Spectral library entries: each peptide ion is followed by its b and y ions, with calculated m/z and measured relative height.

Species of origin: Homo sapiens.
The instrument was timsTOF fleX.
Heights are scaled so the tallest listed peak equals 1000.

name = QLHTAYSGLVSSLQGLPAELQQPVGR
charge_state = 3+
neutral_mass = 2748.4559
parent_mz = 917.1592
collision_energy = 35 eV
M/Z I assignment
696.883 77 y13²⁺
771.899 32 b15²⁺
797.463 29 y7
840.457 74 y16²⁺
858.410 13 b8
876.968 45 b17²⁺
889.992 61 y17²⁺
912.486 70 b18²⁺
926.505 130 y8
971.495 130 b9
975.044 54 y19²⁺
977.007 65 b19²⁺
997.543 151 y9
1033.549 166 b20²⁺
1070.563 74 b10
1094.595 1000 y10
1097.579 108 b21²⁺
1100.092 36 y21²⁺
1157.595 56 b11
1161.608 149 b22²⁺
1244.627 13 b12
1264.701 86 y12
1655.875 14 b16

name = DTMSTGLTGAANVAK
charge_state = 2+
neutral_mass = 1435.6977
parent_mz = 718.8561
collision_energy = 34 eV
M/Z I assignment
593.224 31 b6
706.308 7 b7
731.405 9 y8
807.355 18 b8
844.489 16 y9
864.377 24 b9
901.510 1000 y10
935.414 39 b10
1002.558 698 y11
1006.451 54 b11
1089.590 21 y12
1120.494 8 b12
1219.562 27 b13
1220.630 15 y13

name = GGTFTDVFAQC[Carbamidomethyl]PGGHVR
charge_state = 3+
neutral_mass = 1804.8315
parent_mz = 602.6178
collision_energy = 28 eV
M/Z I assignment
782.373 151 y7
896.415 302 b9
910.431 337 y8
981.468 1000 y9
1024.473 116 b10

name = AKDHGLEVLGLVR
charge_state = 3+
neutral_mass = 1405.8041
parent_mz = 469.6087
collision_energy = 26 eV
M/Z I assignment
751.373 286 b7
850.442 1000 b8
955.594 428 y9
963.526 179 b9
1020.547 500 b10

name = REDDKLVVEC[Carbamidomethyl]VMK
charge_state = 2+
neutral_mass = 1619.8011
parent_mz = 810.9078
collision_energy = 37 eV
M/Z I assignment
765.363 1000 y6
856.452 190 b7
864.432 683 y7
955.521 587 b8
1105.611 778 y9

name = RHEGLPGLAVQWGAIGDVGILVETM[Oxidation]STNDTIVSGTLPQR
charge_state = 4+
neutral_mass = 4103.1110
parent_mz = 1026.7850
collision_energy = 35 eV
M/Z I assignment
857.484 611 y8
931.511 750 b9
970.568 444 y9
1014.045 722 b20²⁺
1030.579 861 b10
1039.525 1000 y19²⁺
1070.587 625 b21²⁺
1071.616 611 y10

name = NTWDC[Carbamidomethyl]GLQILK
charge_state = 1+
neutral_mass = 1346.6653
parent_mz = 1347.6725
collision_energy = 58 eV
M/Z I assignment
831.476 283 y7
847.340 913 b7
946.503 1000 y8
975.399 870 b8
1088.483 804 b9
1132.582 239 y9

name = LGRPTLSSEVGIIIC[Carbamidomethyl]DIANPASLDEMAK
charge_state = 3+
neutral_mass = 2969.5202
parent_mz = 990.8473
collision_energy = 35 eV
M/Z I assignment
573.777 77 y11²⁺
793.376 33 y7
824.389 64 y15²⁺
856.456 14 b16²⁺
864.413 53 y8
880.932 146 y16²⁺
912.998 88 b17²⁺
937.474 88 y17²⁺
941.505 59 b9
948.517 167 b18²⁺
961.466 1000 y9
965.984 61 y18²⁺
1005.538 957 b19²⁺
1015.518 131 y19²⁺
1040.573 39 b10
1054.064 81 b20²⁺
1075.509 204 y10
1089.583 85 b21²⁺
1097.595 35 b11
1133.099 110 b22²⁺
1146.546 193 y11
1189.641 73 b23²⁺
1210.679 91 b12
1323.763 67 b13

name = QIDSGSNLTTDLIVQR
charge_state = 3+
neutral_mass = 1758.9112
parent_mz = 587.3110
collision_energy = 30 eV
M/Z I assignment
630.351 386 y11²⁺
815.389 523 b8
844.489 477 y7
916.437 114 b9
945.536 1000 y8
1058.620 511 y9
1132.512 432 b11
1316.717 273 y12

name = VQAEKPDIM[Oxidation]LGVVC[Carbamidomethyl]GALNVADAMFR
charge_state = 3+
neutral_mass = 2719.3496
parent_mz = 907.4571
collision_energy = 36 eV
M/Z I assignment
842.923 630 b16²⁺
846.932 959 y16²⁺
881.473 315 b8
899.466 151 b17²⁺
923.440 685 y8
956.487 781 b18²⁺
1006.021 1000 b19²⁺
1028.508 740 b9
1036.524 959 y9
1083.031 699 y20²⁺
1107.562 151 y10
1324.614 849 y12

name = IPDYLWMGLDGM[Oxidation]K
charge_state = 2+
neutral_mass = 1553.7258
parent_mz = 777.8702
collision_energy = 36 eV
M/Z I assignment
579.281 568 y5
767.343 318 y7
919.438 250 b7
953.422 1000 y8
976.460 545 b8
1066.506 955 y9
1089.544 955 b9

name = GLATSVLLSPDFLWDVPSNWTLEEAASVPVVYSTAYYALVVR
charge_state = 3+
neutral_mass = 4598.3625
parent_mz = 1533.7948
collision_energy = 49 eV
M/Z I assignment
842.498 1000 b9
883.504 151 y7
954.541 151 y8
1029.549 924 y19²⁺
1055.588 561 y9
1142.620 576 y10
1150.612 151 y21²⁺

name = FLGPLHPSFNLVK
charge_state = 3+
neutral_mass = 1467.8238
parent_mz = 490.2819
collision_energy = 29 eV
M/Z I assignment
707.409 224 y6
804.461 245 y7
941.520 102 y8
1054.604 1000 y9
1151.657 275 y10